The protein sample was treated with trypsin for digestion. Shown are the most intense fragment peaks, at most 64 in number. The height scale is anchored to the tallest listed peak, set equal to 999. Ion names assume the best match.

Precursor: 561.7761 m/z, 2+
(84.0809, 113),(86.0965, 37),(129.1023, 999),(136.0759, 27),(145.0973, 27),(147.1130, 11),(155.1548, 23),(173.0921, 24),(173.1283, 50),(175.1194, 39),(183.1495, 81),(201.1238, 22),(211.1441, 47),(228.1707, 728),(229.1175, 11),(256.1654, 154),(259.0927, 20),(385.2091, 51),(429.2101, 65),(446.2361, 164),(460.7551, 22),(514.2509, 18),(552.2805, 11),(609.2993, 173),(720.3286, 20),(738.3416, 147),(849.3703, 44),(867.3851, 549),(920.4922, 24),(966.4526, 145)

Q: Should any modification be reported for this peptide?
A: Yes. Modification entry: carbamidomethylation on the N-terminus.

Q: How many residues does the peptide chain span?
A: The peptide is 9 residues long.

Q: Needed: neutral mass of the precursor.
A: 1121.538 Da, which is the difference m/z − 1.00728 multiplied by 2.

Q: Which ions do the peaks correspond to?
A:
m/z 129.1023: a1
m/z 228.1707: a2
m/z 867.3851: y7
m/z 609.2993: y5
m/z 446.2361: y4
m/z 256.1654: b2
m/z 738.3416: y6
m/z 966.4526: y8
m/z 429.2101: y4-NH3
m/z 385.2091: b3
m/z 849.3703: y7-H2O
m/z 175.1194: y1
m/z 136.0759: Y immonium
m/z 201.1238: internal VE-CO
m/z 259.0927: internal EE
m/z 720.3286: y6-H2O
m/z 514.2509: b4
m/z 229.1175: internal VE

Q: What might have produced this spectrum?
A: [+57.0215]-VVEEYPSSR, probability 0.85